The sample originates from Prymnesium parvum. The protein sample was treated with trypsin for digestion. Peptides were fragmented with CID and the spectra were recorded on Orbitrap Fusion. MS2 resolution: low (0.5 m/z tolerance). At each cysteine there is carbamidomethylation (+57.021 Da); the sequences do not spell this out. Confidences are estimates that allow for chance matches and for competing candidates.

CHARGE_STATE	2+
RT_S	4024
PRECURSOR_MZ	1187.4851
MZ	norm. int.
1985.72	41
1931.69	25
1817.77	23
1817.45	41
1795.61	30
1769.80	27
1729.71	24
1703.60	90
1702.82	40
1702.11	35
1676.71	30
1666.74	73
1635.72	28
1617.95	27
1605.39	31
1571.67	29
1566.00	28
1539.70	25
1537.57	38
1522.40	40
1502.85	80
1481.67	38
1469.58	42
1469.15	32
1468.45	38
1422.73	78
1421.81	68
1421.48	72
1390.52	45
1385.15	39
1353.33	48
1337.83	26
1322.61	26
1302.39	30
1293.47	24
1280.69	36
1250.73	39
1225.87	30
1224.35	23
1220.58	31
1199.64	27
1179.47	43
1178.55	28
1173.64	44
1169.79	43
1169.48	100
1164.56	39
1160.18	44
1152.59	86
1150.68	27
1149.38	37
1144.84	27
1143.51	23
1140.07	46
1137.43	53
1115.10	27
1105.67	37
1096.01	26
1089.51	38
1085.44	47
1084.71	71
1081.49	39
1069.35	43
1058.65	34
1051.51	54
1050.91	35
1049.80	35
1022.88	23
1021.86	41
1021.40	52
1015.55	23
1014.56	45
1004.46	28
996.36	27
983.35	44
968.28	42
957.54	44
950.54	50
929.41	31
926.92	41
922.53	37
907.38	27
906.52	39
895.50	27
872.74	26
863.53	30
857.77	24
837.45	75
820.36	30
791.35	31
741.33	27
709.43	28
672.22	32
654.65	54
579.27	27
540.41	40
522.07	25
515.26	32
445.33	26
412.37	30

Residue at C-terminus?
M, methionine.

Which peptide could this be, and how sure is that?
KVDTIDYADEEEEEEGKDEM
Certainty: 0.99

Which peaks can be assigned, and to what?
837.45 [y7]; 1666.74 [b14]; 1021.40 [b9]; 1353.33 [y11]; 1817.45 [y15]; 1702.82 [y14]; 906.52 [b8]; 1468.45 [y12]; 1537.57 [b13]; 672.22 [b6]; 1795.61 [b15]; 820.36 [y7-NH3]; 1004.46 [b9-NH3]; 1178.55 [prec-H2O²⁺]; 1150.68 [b10]; 907.38 [b8 M+1]; 579.27 [y5]; 1539.70 [y13]; 522.07 [y4]; 1224.35 [y10]

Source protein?
Uncharacterized protein (AB1Y20_023747, A0AB34JEQ0), residues 164 to 183.